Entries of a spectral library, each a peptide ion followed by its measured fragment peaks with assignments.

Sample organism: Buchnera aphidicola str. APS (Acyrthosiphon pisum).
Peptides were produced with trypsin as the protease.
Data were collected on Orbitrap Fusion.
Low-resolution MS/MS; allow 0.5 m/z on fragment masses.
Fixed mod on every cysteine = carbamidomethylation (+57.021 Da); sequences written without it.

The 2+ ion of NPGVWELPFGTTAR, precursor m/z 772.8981
120.11 90 Imm-F
129.23 568
130.16 140
147.24 141
155.14 214
159.09 113 Imm-W
169.15 121
175.06 86 y1
183.22 84
185.16 84
195.07 96 b2-NH3
197.21 185
200.12 133
201.18 89
212.06 368 b2
216.21 90
218.22 106
225.13 122
226.28 102
227.30 103
228.21 246 y2-H2O
229.11 134
241.22 119 a3
242.28 81
251.25 100 b3-H2O
252.27 124
254.19 117
259.06 166
261.16 80
268.33 81
269.13 305 b3
271.24 120
286.04 79
297.02 114
312.17 94
313.20 80
316.18 77
323.24 113
325.25 92
326.34 79
330.16 148
331.22 89
340.29 153 a4
342.28 173
351.28 163 b4-NH3
354.23 106
355.24 105
358.19 138
368.19 224 b4
399.29 113
440.35 86
450.19 75
460.55 77
472.20 101
478.13 92
483.21 169
484.26 96
504.39 121
505.33 79 y5
546.38 168
547.35 78
548.55 86
554.32 78 b5
601.75 97
613.49 76
619.19 86
630.89 93
645.41 101
646.43 86
652.38 85 y6
683.42 106 b6
684.26 81
715.99 150 y13 2+
728.62 75
732.45 181 y7-NH3
749.50 999 y7
750.48 279 y7 iso1
756.44 102
768.14 102
784.65 75
785.56 77
796.53 93 b7
812.03 77
845.51 105 y8-NH3
860.59 193
861.47 144
862.57 385 y8
863.52 148 y8 iso1
990.65 120
991.57 459 y9
992.61 170 y9 iso1
1061.59 100
1177.64 778 y10
1178.63 306 y10 iso1
1202.78 260
1203.79 94
1276.84 162 y11
1316.85 114
1317.91 84
1333.85 75 y12
Probability: 99%

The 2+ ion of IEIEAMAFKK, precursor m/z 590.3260
120.13 999 Imm-F
121.09 99
129.10 538 y1-H2O
130.08 163
136.10 613
143.13 427
147.12 324 y1
157.13 166
159.10 114
165.02 297
169.09 119
171.12 112
173.12 191
175.11 179
185.13 121
187.19 96
188.04 84
197.19 87
199.15 100
200.23 121
201.16 161
203.11 84
207.08 292
215.11 639 a2
228.17 103
233.12 114
235.13 168
239.24 90
242.20 119
243.14 627 b2
244.12 147
245.12 124
259.15 145
260.21 109
274.26 174
275.19 207 y2
276.22 466
277.16 118
300.20 83
306.10 107
318.34 175
367.39 98
372.17 98
385.26 116
388.39 83
390.39 93
391.11 91
400.12 92
403.33 148
404.27 85
410.25 89
422.40 210 y3
432.34 104
443.30 93
445.16 132
446.30 107
462.34 96
464.30 91
469.22 178
477.29 126
484.50 132
487.19 92
489.27 139
493.29 145 y4
497.05 90
498.10 104
512.11 121
515.40 110
527.12 95
531.58 159
532.45 90
533.69 153
537.92 103
572.36 175
583.58 113
624.39 123 y5
645.43 140
651.36 82
669.40 463 b6-H2O
670.42 220 b6-H2O iso1
671.54 163
695.43 231 y6
715.47 381
716.49 213
733.43 832
734.41 310
735.51 108
758.54 122
780.53 143
786.56 159
787.63 131
824.47 445 y7
825.48 100 y7 iso1
835.58 94
844.42 101
845.46 91
937.61 543 y8
938.73 130 y8 iso1
1066.59 217 y9
1067.63 106 y9 iso1
Probability: 99%

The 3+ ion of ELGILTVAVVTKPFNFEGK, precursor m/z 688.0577
120.20 414 Imm-F
129.09 440 y1-H2O
130.15 310
136.02 235
143.20 417
147.17 243 y1
159.08 279
169.08 338
171.11 322
173.08 254
175.13 299
183.14 259
185.14 210
187.13 213 y2-NH3
197.14 392
199.11 393
201.11 500
215.12 988 a2
225.17 395
227.18 234
228.13 262
229.33 422
233.21 214
234.12 224
246.19 520
272.23 337 a3
284.13 537
302.12 334
313.18 213
324.35 275
328.22 237
339.31 211
341.19 216
353.18 219
355.36 215
357.18 292
367.20 626
369.11 419
370.20 314
371.26 248
374.20 222
385.30 490
387.33 249
388.23 450
391.23 237
395.39 289
397.15 336
407.29 469
466.32 305
470.33 286
473.27 346
480.19 214 y4
501.25 213
502.29 207
520.40 257
540.18 255
558.42 244
568.42 202
574.28 244
580.66 221
583.65 265
595.32 247
633.42 509 y11 2+
634.51 318
643.54 206
668.82 229 y12 2+
669.46 341
679.25 244
680.12 275
681.35 206
683.11 229
692.85 201
716.54 218
718.79 539 y13 2+
730.55 218
739.50 203
746.47 487
748.72 237
762.69 311
769.24 658 y14 2+
785.13 203
824.84 238
825.76 915 y15 2+
826.59 222
838.46 788 y7
839.67 313
847.53 999
848.61 605
875.60 207
960.63 506
961.54 355
966.72 290
967.59 219
981.70 215
1003.63 307
1067.62 320 y9
1102.76 207
1166.74 274 y10
1167.81 257
1265.81 263 y11
Probability: 99%